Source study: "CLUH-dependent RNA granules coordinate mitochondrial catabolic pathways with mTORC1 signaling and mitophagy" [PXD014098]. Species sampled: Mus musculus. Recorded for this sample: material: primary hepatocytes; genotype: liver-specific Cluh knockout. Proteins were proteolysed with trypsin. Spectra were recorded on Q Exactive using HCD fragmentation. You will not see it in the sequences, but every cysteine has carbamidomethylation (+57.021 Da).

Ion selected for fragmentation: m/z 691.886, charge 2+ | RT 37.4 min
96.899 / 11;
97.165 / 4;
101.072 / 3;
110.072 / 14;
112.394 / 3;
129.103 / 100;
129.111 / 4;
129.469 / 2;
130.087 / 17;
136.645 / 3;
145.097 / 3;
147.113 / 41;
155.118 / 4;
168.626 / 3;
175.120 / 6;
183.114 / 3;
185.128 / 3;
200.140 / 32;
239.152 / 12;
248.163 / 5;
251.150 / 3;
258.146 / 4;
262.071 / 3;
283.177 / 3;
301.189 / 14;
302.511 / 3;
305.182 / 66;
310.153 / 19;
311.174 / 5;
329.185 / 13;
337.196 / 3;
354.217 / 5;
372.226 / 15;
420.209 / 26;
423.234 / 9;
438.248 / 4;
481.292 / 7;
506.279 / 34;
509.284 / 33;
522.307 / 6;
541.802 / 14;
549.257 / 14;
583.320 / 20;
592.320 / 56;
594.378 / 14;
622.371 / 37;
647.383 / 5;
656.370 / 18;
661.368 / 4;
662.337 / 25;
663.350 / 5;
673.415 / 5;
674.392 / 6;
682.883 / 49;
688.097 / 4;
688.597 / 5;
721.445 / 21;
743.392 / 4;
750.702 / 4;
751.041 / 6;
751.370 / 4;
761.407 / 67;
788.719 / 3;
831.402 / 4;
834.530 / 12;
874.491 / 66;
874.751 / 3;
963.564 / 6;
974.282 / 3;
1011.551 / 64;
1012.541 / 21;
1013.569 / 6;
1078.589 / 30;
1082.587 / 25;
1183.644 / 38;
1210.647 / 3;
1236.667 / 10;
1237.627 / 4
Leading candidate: AKTAHIVLEDGTK, probability 99%
PTMs: none; Formula: C60H103N17O20; Theoretical neutral mass: 1381.7565 Da; Share of listed intensity explained: 84%; Backbone bonds with an ion: 12 of 12; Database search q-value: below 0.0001; Species: Mus musculus; Order not fixed by the main ion series: none
Identified fragments: 129.103 -> y(1)-H2O, 761.407 -> y(7), 305.182 -> y(3), 874.491 -> y(8), 1011.551 -> y(9), 592.320 -> y(11)(2+), 682.883 -> precursor-H2O(2+), 147.113 -> y(1), 1183.644 -> y(11), 622.371 -> b(6), 506.279 -> y(9)(2+), 509.284 -> b(5), 200.140 -> b(2), 1078.589 -> b(10), 420.209 -> y(4), 662.337 -> y(6), 1082.587 -> y(10), 721.445 -> b(7), 583.320 -> y(11)-H2O(2+), 310.153 -> int. TAH, 656.370 -> y(12)(2+), 130.087 -> y(1)-NH3, 372.226 -> b(4), 110.072 -> Imm-H, 301.189 -> b(3), 541.802 -> y(10)(2+), 549.257 -> y(5), 594.378 -> a(6), 834.530 -> b(8), 1236.667 -> b(12), 423.234 -> int. TAHI, 481.292 -> a(5), 963.564 -> b(9), 248.163 -> y(2), 354.217 -> b(4)-H2O, 743.392 -> y(7)-H2O, 438.248 -> int. KTAH, 283.177 -> b(3)-H2O, 183.114 -> b(2)-NH3, 251.150 -> int. HI